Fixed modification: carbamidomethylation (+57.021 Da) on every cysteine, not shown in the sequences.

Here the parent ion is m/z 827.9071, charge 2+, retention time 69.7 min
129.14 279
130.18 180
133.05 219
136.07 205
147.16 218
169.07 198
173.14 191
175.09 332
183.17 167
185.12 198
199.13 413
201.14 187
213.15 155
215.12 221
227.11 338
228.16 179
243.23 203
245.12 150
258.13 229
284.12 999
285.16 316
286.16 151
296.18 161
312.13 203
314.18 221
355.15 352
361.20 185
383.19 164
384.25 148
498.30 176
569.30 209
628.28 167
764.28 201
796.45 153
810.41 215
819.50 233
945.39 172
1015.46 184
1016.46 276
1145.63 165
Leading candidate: [+26.0157]-EAGVQEADFLAHVDK (high)
Calculated mass: 1653.7999 Da; Precursor mass error: -0.1 ppm; Bond coverage: 8 of 14; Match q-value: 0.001; Precursor neutral mass: 1653.800 Da
Interpreted peaks: 284.12 is b3 | 199.13 is a2 | 355.15 is a4 | 227.11 is b2 | 129.14 is y1-H2O | 147.16 is y1 | 569.30 is y5 | 361.20 is y3 | 1015.46 is y9 | 498.30 is y4 | 945.39 is a9 | 383.19 is b4 | 245.12 is y2-NH3

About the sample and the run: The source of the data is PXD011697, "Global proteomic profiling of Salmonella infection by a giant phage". Sample species: Salmonella phage SPN3US. Sample conditions: material: cells; medium: M9CA medium with glucose. The proteins underwent trypsin digestion. The spectra were recorded on Orbitrap Fusion Lumos. Fragment m/z values are accurate only to about 0.5.